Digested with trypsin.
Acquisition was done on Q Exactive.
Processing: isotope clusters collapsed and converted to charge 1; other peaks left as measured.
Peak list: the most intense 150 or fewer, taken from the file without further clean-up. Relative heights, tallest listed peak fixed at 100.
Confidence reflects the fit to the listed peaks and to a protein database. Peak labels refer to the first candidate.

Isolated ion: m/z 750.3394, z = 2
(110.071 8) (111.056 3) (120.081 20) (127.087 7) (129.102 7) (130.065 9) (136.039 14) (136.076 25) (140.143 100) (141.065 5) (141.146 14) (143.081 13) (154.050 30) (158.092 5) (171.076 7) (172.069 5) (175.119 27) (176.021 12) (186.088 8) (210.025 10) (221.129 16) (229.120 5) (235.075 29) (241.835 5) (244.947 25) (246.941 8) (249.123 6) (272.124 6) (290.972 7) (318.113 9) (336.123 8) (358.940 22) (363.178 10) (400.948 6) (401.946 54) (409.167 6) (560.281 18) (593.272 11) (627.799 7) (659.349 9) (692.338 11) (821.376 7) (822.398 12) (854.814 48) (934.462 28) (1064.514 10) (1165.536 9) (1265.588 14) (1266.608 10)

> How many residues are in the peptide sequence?
A total of 13 residues.

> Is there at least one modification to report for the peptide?
Yes. Modification entry: oxidation on M2.

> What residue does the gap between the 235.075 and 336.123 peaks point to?
The separation is 101.048, consistent with threonine (T) at residue mass 101.048.

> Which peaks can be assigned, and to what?
| m/z | ion |
|---|---|
| 175.119 | y1 +R |
| 363.178 | y3 +GM |
| 593.272 | y5 +TE |
| 692.338 | y6 +V |
| 821.376 | y7 +E |
| 934.462 | y8 +L |
| 1265.588 | y11 +TTE |
| 235.075 | b2 +SM[+15.9949] |
| 336.123 | b3 +T |
| 158.092 | y1-NH3 |
| 171.076 | b2-CH4SO |
| 272.124 | b3-CH4SO |
| 318.113 | b3-H2O |

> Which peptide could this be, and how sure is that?
SM[+15.9949]TTELEVTEGMR
Posterior probability: 99%
Alternative assignments: none in contention

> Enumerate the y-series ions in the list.
y1, y3, y5, y6, y7, y8 and y11.

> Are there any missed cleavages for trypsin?
No.